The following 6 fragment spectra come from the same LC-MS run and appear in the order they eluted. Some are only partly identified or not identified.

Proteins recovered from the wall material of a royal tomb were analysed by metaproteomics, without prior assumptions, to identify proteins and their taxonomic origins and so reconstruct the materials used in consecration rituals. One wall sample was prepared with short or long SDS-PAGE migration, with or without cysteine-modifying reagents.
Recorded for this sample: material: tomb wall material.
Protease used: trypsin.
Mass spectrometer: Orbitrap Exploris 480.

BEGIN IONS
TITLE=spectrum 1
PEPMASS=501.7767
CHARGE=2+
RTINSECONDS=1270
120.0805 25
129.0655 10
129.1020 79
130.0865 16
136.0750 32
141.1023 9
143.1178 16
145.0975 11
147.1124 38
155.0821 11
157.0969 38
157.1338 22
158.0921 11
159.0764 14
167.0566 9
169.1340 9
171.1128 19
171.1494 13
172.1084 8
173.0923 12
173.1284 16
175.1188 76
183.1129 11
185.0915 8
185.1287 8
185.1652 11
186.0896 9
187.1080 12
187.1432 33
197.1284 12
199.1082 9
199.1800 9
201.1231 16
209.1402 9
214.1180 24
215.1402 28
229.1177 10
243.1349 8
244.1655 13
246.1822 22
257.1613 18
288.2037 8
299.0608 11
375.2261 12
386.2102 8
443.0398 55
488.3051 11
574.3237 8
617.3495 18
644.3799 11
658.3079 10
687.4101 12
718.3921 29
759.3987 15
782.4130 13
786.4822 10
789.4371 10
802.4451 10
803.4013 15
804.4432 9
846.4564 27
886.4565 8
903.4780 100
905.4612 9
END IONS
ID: VGGATE(me)VEVK [tentative, 40%]; alternatively VGGATEVE(me)VK [tentative, 40%]; alternatively none of these [doubtful, 20%]
Assigned peaks for the first candidate: 147.1124 (y1), 246.1822 (y2), 375.2261 (y3), 617.3495 (y5), 718.3921 (y6), 789.4371 (y7), 846.4564 (y8), 903.4780 (y9), 157.0969 (b2), 214.1180 (b3), 386.2102 (b5), 130.0865 (y1-NH3), 886.4565 (y9-NH3), 129.1020 (a2)

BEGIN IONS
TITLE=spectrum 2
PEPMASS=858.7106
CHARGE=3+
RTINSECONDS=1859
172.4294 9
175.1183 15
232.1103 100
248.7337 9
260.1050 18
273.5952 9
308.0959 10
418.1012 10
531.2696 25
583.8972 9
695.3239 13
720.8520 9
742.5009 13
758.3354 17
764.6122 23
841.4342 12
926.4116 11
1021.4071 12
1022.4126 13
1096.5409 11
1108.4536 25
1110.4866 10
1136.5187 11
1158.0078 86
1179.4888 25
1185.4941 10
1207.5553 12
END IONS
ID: C(cam)VPC(cam)RPC(cam)GPTPLASSC(cam)NEPC(cam)VR [fairly confident, 90%]
Assigned peaks: 175.1183 (y1), 531.2696 (y4), 1021.4071 (y8), 1108.4536 (y9), 1179.4888 (y10), 695.3239 (y12^2+), 1158.0078 (y20^2+), 1207.5553 (y21^2+), 260.1050 (b2), 1185.4941 (b10), 1022.4126 (b18^2+), 232.1103 (a2)

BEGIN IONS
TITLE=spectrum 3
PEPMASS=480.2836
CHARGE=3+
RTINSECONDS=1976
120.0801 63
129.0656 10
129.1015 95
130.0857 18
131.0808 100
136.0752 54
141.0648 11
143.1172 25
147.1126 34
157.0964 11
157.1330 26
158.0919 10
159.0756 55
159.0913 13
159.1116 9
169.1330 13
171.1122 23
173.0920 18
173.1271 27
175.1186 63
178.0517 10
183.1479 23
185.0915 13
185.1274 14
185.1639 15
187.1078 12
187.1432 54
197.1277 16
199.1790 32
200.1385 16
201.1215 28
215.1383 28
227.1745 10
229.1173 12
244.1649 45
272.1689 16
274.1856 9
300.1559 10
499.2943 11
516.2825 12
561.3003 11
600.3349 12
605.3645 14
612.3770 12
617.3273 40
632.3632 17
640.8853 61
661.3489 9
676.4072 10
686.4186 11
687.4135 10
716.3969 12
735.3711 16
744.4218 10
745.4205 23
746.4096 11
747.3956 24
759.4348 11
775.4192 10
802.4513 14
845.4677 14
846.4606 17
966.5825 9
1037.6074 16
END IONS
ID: SAAVR(me)IPITGTNPK [fairly confident, 85%]; alternatively none of these [doubtful, 15%]
Assigned peaks: 147.1126 (y1), 244.1649 (y2), 516.2825 (y5), 617.3273 (y6), 605.3645 (y11^2+), 640.8853 (y12^2+), 676.4072 (y13^2+), 159.0756 (b2), 499.2943 (b5), 612.3770 (b6), 129.1015 (y1-H2O), 130.0857 (y1-NH3), 300.1559 (y6-H2O^2+), 632.3632 (y12-NH3^2+), 141.0648 (b2-H2O), 131.0808 (a2)

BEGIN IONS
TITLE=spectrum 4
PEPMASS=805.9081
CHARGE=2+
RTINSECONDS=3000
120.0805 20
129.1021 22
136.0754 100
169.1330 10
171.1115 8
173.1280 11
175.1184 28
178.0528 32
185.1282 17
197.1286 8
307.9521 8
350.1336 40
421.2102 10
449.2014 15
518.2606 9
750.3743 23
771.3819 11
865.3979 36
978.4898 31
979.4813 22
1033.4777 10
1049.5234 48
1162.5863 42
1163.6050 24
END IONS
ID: not identified

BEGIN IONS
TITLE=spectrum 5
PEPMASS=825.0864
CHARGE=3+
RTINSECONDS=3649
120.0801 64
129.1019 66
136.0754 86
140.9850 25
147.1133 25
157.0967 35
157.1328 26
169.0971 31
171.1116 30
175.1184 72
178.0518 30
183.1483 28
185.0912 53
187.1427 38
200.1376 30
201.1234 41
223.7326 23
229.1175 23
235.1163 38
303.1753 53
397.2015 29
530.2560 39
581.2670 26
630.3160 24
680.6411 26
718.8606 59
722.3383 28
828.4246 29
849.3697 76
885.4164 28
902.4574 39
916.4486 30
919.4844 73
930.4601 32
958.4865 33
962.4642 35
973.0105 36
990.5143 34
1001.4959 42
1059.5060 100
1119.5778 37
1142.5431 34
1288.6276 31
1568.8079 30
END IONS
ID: SPTGEVVPHPALDLPISSEQDQR at M+1 [fairly confident, 90%]
Assigned peaks: 175.1184 (y1), 303.1753 (y2), 849.3697 (y7), 962.4642 (y8), 1059.5060 (y9), 530.2560 (y9^2+), 1568.8079 (y14), 185.0912 (b2), 1001.4959 (b10), 157.0967 (a2)

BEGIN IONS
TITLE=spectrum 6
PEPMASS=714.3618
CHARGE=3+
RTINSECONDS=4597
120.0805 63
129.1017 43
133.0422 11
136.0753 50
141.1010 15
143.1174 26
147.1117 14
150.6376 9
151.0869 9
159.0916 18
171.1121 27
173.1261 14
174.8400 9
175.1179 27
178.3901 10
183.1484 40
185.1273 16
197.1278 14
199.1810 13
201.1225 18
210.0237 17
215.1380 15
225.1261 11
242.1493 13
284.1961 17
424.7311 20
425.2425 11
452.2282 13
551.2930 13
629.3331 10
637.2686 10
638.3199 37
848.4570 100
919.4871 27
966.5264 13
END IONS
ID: ALVADSHPESERISMRQSK [doubtful, 30%]; alternatively SLTSVGRFDEAEEITKAMR at M+1 [doubtful, 5%]; alternatively none of these [leaning, 65%]
Assigned peaks for the first candidate: 147.1117 (y1), 425.2425 (y7^2+), 185.1273 (b2), 284.1961 (b3), 129.1017 (y1-H2O)